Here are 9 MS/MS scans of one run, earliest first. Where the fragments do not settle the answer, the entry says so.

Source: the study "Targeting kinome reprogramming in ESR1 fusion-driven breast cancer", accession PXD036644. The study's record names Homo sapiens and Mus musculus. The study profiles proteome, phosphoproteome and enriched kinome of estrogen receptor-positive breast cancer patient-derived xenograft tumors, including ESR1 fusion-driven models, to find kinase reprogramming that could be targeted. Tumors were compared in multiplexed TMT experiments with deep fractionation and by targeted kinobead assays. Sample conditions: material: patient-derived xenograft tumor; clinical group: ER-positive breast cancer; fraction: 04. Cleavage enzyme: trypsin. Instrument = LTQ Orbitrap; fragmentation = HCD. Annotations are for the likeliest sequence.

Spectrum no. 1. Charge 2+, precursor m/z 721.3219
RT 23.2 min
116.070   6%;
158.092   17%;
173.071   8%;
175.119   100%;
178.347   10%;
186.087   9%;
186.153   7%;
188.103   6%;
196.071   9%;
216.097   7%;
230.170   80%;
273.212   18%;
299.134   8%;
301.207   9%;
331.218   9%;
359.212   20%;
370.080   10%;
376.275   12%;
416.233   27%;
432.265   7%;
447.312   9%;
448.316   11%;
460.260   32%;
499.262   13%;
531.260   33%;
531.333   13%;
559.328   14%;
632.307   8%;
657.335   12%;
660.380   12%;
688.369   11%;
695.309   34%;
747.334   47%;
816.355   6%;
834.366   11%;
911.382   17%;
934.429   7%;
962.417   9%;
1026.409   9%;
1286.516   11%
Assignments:
y1 175.119
y5 695.309
y7 911.382
y8 1026.409
b1 301.207
b2 416.233
b3 531.260
b4 632.307
b5 747.334
b6 834.366
b7 962.417
y1-NH3 158.092
b6-H2O 816.355
a1 273.212
a7 934.429
int SQ-CO 188.103
int SQ 216.097
tag ion 230.170
Peptide: [TMT6plex]-ADDTDSQSW[Dioxidation]R, fairly confident

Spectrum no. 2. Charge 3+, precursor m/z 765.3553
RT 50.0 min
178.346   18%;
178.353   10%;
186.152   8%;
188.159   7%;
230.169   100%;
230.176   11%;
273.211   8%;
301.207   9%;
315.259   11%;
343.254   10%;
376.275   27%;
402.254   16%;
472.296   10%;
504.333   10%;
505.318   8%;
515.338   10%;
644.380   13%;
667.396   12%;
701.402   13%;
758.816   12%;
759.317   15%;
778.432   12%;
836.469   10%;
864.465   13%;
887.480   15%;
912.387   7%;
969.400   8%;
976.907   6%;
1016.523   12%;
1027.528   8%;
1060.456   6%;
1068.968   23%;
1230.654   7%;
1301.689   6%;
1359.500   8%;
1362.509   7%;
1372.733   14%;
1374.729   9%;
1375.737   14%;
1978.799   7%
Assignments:
y1 376.275
y2 505.318
y4 778.432
b1 343.254
b2 472.296
a1 315.259
tag ion 230.169
Peptide: [TMT6plex]-IEC[Carbamidomethyl]ESAETTEDC[Carbamidomethyl]IEK[TMT6plex] plus a sodium ion in place of a proton (+21.982 Da), site not determined, tentative

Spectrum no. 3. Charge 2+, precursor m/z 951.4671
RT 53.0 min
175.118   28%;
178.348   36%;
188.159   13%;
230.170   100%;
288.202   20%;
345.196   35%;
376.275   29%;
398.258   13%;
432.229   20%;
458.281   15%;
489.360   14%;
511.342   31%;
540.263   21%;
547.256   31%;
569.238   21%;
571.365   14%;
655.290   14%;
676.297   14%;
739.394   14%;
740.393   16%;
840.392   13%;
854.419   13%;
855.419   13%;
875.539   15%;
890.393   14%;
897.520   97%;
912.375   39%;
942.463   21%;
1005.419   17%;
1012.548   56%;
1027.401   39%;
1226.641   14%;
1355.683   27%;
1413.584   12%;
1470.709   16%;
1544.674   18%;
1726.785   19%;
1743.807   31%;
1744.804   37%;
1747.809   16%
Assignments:
y1 376.275
y2 489.360
y6 897.520
y7 1012.548
y9 1226.641
y10 1355.683
y11 1470.709
b2 432.229
b3 547.256
b4 676.297
b6 890.393
b7 1005.419
b11 1413.584
precursor-H2O²⁺ 942.463
tag ion 230.170
Peptide: [TMT6plex]-SDDEVDDSAVELK[TMT6plex] with a sodium ion in place of a proton (+21.982 Da); the site is not settled, fairly confident

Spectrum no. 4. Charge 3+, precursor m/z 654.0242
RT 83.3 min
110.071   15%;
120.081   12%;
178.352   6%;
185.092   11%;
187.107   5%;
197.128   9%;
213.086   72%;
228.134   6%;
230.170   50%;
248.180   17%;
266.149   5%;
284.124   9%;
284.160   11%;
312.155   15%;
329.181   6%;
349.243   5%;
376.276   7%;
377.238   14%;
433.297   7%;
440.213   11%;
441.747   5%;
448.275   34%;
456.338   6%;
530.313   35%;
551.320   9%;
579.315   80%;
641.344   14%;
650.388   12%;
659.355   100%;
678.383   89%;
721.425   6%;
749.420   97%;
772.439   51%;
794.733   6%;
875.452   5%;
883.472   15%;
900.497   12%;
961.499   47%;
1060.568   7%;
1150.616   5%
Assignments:
y1 376.276
y2 433.297
y3 530.313
y4 659.355
y5 772.439
y6 900.497
b1 377.238
b2 448.275
b3 579.315
b4 678.383
b5 749.420
b7 961.499
b8 1060.568
y4-H2O 641.344
y6-NH3 883.472
y6-H2O²⁺ 441.747
a1 349.243
a3 551.320
a4 650.388
a5 721.425
int PD-CO 185.092
int PD 213.086
int VQ 228.134
int APD 284.124
int PDV 312.155
int PDVQ 440.213
immonium F 120.081
tag ion 230.170
Peptide: [TMT6plex]-FAMVAPDVQIED[Dehydrated]GK[TMT6plex], fairly confident

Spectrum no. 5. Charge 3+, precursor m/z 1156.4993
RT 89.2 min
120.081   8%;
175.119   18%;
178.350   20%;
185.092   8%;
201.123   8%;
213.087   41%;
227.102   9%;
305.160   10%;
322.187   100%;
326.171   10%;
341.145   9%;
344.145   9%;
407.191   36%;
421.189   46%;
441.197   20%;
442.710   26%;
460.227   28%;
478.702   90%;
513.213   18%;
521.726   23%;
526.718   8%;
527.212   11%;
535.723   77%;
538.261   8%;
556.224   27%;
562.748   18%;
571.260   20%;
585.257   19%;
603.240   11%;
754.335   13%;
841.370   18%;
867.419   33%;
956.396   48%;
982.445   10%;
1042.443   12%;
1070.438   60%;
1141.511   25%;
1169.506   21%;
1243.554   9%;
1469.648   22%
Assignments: none
Peptide: no confident match

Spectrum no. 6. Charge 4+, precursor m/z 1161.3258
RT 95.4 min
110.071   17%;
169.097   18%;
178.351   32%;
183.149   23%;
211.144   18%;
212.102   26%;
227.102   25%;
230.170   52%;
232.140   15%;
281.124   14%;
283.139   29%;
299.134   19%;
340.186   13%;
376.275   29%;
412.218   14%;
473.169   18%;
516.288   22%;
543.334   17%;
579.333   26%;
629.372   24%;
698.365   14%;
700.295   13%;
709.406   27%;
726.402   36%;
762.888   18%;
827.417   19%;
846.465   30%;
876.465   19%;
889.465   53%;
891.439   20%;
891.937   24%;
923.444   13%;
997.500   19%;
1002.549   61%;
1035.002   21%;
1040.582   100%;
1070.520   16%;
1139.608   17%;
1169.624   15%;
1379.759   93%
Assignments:
y2 232.140
y5 516.288
y6 629.372
y10 1040.582
y11 1169.624
y13 1379.759
b3 579.333
b4 726.402
b5 889.465
b6 1002.549
b7 1139.608
b9²⁺ 698.365
b10²⁺ 762.888
b12²⁺ 891.439
int AP 169.097
int LP-CO 183.149
int LP 211.144
int NP 212.102
int PE 227.102
int PNS-H2O 281.124
int PAN 283.139
int PNS 299.134
int PLE 340.186
int PNSI 412.218
int PEMD 473.169
int PEMDNL 700.295
immonium H 110.071
tag ion 230.170
b12²⁺ isotope 891.937
Peptide: [TMT6plex]-SYVFYLHQQEQETQGAAAPANPEMDNLPLEPNSILGQVGR with an M+1 precursor, leaning

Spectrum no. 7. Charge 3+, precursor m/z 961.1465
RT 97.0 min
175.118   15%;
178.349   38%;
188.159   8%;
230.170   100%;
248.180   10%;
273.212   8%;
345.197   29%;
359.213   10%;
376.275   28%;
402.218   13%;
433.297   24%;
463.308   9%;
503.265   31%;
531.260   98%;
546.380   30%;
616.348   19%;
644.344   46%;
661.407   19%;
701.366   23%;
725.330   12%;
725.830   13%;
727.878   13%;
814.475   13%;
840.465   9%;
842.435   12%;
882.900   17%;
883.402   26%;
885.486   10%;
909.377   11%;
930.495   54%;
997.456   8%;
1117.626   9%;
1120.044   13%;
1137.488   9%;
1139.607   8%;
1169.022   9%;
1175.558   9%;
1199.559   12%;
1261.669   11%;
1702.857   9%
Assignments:
y1 376.275
y2 433.297
y3 546.380
y4 661.407
y8 1139.607
y11²⁺ 727.878
b1 345.197
b2 402.218
b3 531.260
b4 644.344
b6 840.465
b9 1199.559
a3 503.265
a4 616.348
tag ion 230.170
Peptide: [TMT6plex]-DGELPVEDDIDLSDVELDDLGK[TMT6plex] and a sodium ion in place of a proton (+21.982 Da), position not fixed by the fragments, fairly confident

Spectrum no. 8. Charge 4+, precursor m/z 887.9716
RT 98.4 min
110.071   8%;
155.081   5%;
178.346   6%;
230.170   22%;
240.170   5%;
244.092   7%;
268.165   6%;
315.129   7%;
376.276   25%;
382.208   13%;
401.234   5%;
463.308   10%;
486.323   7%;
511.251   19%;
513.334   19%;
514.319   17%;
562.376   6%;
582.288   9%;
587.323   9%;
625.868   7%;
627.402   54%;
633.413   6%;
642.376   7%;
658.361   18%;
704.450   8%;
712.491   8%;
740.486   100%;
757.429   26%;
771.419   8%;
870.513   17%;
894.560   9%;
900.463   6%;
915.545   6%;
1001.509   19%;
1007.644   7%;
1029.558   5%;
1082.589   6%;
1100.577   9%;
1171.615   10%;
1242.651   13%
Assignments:
y1 376.276
y2 463.308
y3 562.376
y4 633.413
y5 704.450
b3 587.323
b4 658.361
b5 757.429
b6 870.513
b8 1082.589
immonium H 110.071
tag ion 230.170
Peptide: [TMT6plex]-EVEAVIPDHC[Carbamidomethyl]IFASNTSALPISEIAAVSK[TMT6plex] with a sodium ion in place of a proton (+21.982 Da); the site is not settled, tentative

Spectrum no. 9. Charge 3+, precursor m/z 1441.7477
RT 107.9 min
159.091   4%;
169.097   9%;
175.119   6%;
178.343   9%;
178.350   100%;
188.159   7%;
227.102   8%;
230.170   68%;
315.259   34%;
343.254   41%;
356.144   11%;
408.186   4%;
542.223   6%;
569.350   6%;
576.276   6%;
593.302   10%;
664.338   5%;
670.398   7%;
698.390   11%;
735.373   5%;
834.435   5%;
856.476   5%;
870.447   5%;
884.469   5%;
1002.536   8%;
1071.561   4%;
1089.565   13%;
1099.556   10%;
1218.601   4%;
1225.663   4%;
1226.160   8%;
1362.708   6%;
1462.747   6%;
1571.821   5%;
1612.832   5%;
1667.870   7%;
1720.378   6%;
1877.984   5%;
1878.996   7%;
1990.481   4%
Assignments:
y1 175.119
y5 593.302
y6 664.338
y7 735.373
y8 834.435
y10 1002.536
y11 1089.565
y12 1218.601
y17 1667.870
y19 1877.984
y24²⁺ 1225.663
y29²⁺ 1462.747
y37²⁺ 1990.481
b1 343.254
b3 569.350
b4 698.390
b5 884.469
b7 1099.556
y3-NH3 408.186
y5-NH3 576.276
y11-H2O 1071.561
a1 315.259
a4 670.398
a5 856.476
int PA 169.097
int PE 227.102
int PEE 356.144
int PEEW 542.223
immonium W 159.091
tag ion 230.170
y24²⁺ isotope 1226.160
y19 isotope 1878.996
Peptide: [TMT6plex]-LPEEWSQWLGGSSWPGYVRPLPPAAIESPAVAAPAYSR with an M+1 precursor, tentative